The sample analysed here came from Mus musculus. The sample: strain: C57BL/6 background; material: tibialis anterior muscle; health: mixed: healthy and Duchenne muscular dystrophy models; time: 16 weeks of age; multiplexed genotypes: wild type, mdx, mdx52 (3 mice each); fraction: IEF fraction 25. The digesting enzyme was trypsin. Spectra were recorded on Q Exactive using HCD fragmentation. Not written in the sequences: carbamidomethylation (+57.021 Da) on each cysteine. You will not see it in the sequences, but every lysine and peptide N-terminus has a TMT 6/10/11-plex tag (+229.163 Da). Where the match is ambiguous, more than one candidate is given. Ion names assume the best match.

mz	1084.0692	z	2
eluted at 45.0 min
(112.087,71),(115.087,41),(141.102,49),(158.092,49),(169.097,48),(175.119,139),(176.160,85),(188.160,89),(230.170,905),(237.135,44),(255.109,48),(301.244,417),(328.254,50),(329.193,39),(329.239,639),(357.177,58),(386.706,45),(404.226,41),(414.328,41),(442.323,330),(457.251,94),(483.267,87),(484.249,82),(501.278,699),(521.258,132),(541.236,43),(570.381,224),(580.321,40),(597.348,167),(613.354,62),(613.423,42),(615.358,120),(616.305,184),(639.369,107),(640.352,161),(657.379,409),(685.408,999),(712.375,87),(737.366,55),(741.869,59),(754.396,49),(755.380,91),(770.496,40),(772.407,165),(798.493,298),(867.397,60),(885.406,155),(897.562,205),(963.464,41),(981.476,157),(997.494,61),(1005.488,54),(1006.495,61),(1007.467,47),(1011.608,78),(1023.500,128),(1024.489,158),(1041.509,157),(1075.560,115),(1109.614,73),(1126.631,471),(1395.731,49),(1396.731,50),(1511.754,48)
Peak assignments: y1 +R = 175.119, y4 +AGT = 404.226, y5 +P = 501.278, y6 +R = 657.379, y7 +D = 772.407, y10 +GPD = 1041.509, y10^2 = 521.258, y14^2 = 741.869, b1 +V = 329.239, b2 +L = 442.323, b3 +Q = 570.381, b4 +D = 685.408, b5 +L = 798.493, b6 +V = 897.562, b7 +N = 1011.608, b8 +D = 1126.631, b11 +GPD = 1395.731, y1-17 = 158.092, y5-18 = 483.267, y5-17 = 484.249, y6-18 = 639.369, y6-17 = 640.352, y7-18 = 754.396, y7-17 = 755.380, y10-18 = 1023.500, y10-17 = 1024.489, b8-17 = 1109.614, a1 = 301.244, a2 = 414.328, a5 = 770.496, precursor-17^2 = 1075.560, int(PA-28) = 141.102, int(PA) = 169.097, int(LQD) = 357.177, R-17 immonium = 112.087, whole tag = 230.170, b11 isotope = 1396.731
Assignment: VLQDLVNDGPDDRPAGTR - near certain
PTMs: only the fixed ones
Theoretical neutral mass: 2166.1232 Da
Mass error: +0.3 ppm
Bond coverage: 13 of 17
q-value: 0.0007
From protein: PDZ and LIM domain protein 3 (Pdlim3, O70209)
Species: Mus musculus
Measured neutral mass: 2166.124 Da